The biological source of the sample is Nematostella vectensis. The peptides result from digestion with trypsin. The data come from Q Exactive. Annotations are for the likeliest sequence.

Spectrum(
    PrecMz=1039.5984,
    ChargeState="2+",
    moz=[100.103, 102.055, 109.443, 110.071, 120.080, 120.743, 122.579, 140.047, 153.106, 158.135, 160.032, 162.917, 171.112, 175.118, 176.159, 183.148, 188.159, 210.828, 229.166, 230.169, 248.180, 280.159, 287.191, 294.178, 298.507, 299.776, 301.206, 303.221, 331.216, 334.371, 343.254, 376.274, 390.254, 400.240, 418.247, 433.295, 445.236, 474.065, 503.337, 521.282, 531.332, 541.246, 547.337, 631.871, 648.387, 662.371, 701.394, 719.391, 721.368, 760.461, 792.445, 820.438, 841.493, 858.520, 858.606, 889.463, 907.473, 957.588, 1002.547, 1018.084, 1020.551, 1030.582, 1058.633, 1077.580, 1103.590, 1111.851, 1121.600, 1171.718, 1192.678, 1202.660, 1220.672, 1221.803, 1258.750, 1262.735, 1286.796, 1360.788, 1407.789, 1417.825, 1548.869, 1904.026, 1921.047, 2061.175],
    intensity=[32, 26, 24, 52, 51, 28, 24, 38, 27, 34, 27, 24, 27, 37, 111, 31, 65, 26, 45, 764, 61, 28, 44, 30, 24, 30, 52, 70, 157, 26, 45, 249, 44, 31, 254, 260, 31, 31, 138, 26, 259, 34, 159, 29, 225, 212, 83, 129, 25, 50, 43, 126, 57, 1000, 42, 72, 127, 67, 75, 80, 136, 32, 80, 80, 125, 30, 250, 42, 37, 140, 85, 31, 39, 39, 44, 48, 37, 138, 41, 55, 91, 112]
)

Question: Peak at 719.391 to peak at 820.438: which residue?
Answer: The gap equals 101.047 and corresponds to threonine (T), which has a residue mass of 101.048.

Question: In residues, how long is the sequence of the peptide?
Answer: Number of residues: 16.

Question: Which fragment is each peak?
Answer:
ion	m/z
intact tag	230.169
a1	303.221
b1	331.216
y1	376.274
a2	390.254
b2-H2O	400.240
b2	418.247
y2	433.295
a3	503.337
b3	531.332
y3	547.337
y4	648.387
b4	662.371
b5	719.391
a6	792.445
b6	820.438
y6-NH3	841.493
y6	858.520
b7-H2O	889.463
b7	907.473
y7	957.588
b8-H2O	1002.547
b8	1020.551
precursor-H2O(2+)	1030.582
y8	1058.633
b9-H2O	1103.590
b9	1121.600
y9	1171.718
a10	1192.678
b10-H2O	1202.660
b10	1220.672
y10	1258.750

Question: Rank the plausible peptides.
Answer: {"[TMT6plex]-TSLMGTSLTVPITNGK[TMT6plex]": 0.99}

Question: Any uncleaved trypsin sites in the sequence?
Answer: Zero missed sites.

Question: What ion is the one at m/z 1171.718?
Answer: The m/z 1171.718 peak is y9, meaning the last 9 residues (LTVPITNGK), charge 1+.

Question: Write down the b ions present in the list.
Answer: b1, b2, b3, b4, b5, b6, b7, b8, b9 and b10.